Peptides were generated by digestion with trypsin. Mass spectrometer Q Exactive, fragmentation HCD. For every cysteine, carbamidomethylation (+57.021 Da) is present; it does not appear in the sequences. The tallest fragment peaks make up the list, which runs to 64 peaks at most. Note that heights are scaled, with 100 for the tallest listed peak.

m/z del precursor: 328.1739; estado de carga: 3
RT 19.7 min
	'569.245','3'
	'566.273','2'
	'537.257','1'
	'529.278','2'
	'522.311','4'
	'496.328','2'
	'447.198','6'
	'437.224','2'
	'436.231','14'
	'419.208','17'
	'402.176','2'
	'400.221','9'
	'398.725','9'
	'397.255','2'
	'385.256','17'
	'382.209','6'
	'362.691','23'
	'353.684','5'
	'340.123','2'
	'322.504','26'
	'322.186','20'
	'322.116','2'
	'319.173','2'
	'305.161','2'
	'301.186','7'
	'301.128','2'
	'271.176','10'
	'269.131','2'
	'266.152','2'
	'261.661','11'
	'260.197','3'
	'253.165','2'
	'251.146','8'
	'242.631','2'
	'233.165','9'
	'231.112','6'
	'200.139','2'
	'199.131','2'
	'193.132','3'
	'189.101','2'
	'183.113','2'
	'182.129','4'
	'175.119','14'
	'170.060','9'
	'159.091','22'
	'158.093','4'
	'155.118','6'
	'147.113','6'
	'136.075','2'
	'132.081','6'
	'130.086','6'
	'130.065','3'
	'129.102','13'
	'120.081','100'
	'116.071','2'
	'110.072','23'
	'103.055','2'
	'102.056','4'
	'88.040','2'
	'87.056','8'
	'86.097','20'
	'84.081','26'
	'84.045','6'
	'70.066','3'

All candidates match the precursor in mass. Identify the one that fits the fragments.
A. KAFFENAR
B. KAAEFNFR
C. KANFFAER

B, that is, KAAEFNFR. Looking at matched b and y ions, we get 2 for A, 6 for B and 2 for C.

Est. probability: 0.99
Matched peaks:
120.08: immonium F
84.08: immonium K-NH3
322.19: y2
419.21: y3-NH3
436.23: y3
175.12: y1
271.18: b3
400.22: b4
87.06: immonium N
382.21: b4-H2O
84.05: immonium E-H2O
102.06: immonium E
158.09: y1-NH3
182.13: b2-H2O
200.14: b2
183.11: b2-NH3
253.17: b3-H2O
566.27: y4-NH3
305.16: y2-NH3
529.28: b5-H2O